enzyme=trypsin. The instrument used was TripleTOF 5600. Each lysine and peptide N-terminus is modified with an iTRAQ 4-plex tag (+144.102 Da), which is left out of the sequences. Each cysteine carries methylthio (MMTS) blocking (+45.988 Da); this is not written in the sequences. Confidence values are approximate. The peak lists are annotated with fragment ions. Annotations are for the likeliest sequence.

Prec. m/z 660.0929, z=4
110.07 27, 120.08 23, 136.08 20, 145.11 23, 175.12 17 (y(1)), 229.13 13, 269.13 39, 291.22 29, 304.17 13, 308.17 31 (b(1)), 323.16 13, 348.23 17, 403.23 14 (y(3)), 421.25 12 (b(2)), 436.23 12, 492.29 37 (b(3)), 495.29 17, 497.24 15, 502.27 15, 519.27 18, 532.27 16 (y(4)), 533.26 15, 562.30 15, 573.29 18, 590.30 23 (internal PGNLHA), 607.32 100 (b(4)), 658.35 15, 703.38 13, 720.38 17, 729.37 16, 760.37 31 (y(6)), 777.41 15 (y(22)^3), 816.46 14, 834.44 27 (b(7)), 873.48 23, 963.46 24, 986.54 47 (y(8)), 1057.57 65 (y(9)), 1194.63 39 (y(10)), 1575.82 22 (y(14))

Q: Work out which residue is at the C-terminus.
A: Arginine (R).

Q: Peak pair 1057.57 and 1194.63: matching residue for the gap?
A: gap=137.06; residue=histidine (H); residue mass=137.06

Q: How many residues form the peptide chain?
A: The peptide has 23 residues.

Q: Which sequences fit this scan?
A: YLADLGGEVPGNLHALIVEEVER
Certainty: confident, 99%

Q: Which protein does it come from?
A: Putative Fis-like DNA-binding protein (DN052_07235, A0A2W1KJZ2), residues 19 to 41.